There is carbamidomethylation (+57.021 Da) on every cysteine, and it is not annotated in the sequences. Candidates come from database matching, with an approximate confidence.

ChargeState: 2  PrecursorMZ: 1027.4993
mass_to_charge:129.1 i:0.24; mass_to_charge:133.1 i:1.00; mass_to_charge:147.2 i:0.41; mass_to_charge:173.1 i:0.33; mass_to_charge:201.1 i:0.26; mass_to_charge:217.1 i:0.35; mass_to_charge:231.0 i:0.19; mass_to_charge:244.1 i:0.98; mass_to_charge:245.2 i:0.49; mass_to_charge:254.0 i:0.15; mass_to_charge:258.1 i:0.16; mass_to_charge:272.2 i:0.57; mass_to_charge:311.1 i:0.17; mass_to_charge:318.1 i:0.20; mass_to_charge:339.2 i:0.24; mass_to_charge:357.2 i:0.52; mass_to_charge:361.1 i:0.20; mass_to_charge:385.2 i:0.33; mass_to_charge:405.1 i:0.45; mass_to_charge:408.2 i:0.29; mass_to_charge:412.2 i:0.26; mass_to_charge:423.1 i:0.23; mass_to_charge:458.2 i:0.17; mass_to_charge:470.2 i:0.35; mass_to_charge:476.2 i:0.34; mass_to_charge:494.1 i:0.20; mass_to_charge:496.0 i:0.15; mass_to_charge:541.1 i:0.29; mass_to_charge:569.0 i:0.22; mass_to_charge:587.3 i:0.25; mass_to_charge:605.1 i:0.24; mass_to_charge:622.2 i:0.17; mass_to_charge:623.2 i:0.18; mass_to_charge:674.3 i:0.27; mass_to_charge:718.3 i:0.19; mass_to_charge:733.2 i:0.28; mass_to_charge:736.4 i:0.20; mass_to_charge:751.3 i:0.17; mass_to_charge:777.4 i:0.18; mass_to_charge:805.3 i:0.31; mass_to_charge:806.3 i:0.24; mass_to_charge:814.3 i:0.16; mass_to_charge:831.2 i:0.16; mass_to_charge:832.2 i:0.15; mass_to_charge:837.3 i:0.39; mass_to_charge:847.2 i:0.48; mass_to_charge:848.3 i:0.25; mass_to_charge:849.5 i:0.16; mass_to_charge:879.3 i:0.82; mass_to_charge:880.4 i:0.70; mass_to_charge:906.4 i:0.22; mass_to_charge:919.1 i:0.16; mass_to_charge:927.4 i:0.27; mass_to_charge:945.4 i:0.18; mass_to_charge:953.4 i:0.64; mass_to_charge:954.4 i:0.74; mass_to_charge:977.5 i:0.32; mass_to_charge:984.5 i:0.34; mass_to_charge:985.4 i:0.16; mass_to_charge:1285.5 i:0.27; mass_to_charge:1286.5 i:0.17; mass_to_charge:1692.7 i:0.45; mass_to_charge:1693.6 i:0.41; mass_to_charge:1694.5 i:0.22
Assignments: 129.1 [y1-H2O], 147.2 [y1 or a2], 244.1 [y2], 339.2 [y3-H2O], 357.2 [y3], 405.1 [b4-H2O], 423.1 [b4], 470.2 [y4], 476.2 [b5-H2O], 494.1 [b5], 605.1 [b6-H2O], 623.2 [b6], 733.2 [b7-H2O], 751.3 [b7], 777.4 [y6], 906.4 [y7], 945.4 [b9-H2O], 977.5 [y8], 984.5 [y17(2+)]
Proposed peptide: SSM[Oxidation]TAEQVLNAECFLLPK, probability 99%
Modified residues: oxidation on M3
Chemical formula: C88H144N22O30S2
Precursor mass error: -1.0 ppm
Bond coverage: 11 of 17
Source protein: Serine/threonine-protein kinase 31 (Stk31, Q99MW1)
Taxon: Mus musculus
Precursor neutral mass: 2052.984 Da
Order not shown by the fragments: S2-T4, V8-N10, C13-F14, P17-K18

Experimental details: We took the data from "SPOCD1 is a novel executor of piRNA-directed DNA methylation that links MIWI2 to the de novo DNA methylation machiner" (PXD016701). The sample comes from Mus musculus. The study asks how the piRNA-guided protein MIWI2 directs de novo DNA methylation of young transposable elements in male foetal germ cells. Anti-HA affinity purifications from foetal testes of mice carrying HA-tagged SPOCD1 were compared with the same purification from wild-type testes to find SPOCD1-associated proteins, with lysates treated with benzonase. Sample details: material: foetal testis; time: embryonic day 16.5; genotype: Spocd1 HA-tagged (Spocd1HA/+); treatment: benzonase; extract: anti-HA immunoprecipitation. The enzyme used for digestion was trypsin. Tandem mass spectra were obtained on Orbitrap Fusion Lumos by means of HCD fragmentation. Fragment masses are of low resolution, good to about 0.5 m/z.